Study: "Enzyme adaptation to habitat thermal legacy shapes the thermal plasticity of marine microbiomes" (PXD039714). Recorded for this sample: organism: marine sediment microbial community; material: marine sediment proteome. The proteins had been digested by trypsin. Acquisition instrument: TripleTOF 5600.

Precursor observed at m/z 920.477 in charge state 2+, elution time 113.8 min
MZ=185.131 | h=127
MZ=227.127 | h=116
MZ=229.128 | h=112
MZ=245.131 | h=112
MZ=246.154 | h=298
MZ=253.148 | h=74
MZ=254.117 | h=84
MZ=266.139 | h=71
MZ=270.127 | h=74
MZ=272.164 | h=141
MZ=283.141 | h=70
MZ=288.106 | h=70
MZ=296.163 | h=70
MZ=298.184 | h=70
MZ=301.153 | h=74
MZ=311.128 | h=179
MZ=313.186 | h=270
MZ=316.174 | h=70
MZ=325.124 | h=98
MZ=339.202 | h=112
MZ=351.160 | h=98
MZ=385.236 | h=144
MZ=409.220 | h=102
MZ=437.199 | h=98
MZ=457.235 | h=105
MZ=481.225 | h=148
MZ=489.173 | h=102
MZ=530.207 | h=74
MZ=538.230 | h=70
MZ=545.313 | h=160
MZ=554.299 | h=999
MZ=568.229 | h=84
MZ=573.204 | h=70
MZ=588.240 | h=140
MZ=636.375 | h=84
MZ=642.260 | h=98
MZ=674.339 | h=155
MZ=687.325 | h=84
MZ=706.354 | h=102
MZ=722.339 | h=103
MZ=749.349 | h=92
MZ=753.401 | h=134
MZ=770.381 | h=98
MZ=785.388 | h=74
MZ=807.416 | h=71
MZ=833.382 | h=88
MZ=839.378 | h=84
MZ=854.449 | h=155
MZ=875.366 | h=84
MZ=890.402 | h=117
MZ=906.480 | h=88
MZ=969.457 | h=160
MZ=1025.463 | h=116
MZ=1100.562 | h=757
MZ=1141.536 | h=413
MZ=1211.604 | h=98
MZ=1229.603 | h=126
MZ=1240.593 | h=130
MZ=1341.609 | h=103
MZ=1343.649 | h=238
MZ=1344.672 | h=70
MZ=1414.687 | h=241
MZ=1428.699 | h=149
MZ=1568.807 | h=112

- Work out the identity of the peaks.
  m/z 246.154: y2
m/z 545.313: y5
m/z 674.339: y6
m/z 1100.562: y10
m/z 1229.603: y11
m/z 1343.649: y12
m/z 1414.687: y13
m/z 185.131: b2
m/z 313.186: b3
m/z 229.128: y2-NH3
m/z 457.235: y4-NH3
m/z 437.199: y8-NH3 2+
m/z 1211.604: y11-H2O
m/z 296.163: b3-NH3

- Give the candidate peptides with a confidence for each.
  LAQLANEPITDEALDAR
How sure: 99%

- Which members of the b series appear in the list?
  b2 and b3.

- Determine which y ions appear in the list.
  y2, y5, y6, y10, y11, y12 and y13.

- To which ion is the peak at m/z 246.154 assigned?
  m/z 246.154 is identified as y2, representing the last 2 residues (AR), charge 1+.

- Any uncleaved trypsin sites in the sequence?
  No site was missed.